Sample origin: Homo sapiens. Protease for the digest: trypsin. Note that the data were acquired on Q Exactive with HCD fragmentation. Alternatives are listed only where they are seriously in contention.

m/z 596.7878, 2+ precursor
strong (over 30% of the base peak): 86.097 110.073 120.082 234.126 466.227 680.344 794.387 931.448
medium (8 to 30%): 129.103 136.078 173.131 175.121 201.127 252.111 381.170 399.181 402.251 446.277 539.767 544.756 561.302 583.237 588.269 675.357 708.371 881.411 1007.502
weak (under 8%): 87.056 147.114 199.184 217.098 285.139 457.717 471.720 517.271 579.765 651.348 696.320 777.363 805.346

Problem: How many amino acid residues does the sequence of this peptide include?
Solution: A total of 9 residues.

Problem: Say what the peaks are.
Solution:
86.097: imm. L/I
87.056: a1
110.073: imm. H
120.082: imm. F
136.078: imm. Y
175.121: y1
234.126: a2
252.111: internal-HN
285.139: internal-FH
381.170: b3-H2O
399.181: b3
402.251: y3
457.717: y7-NH3++
466.227: y7++
539.767: y8++
588.269: parent-NH3++
680.344: y5
777.363: y6-NH3
794.387: y6
931.448: y7

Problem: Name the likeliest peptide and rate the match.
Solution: NFHNYDNLR
Confidence: confident, 99%
Alternatives: nothing close

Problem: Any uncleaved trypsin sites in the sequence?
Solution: There are none.

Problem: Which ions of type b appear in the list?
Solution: b3.

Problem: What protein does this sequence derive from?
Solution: Glutaminase kidney isoform, mitochondrial (GLS, O94925), residues 526 to 534 (other genes whose proteins hold it: 1).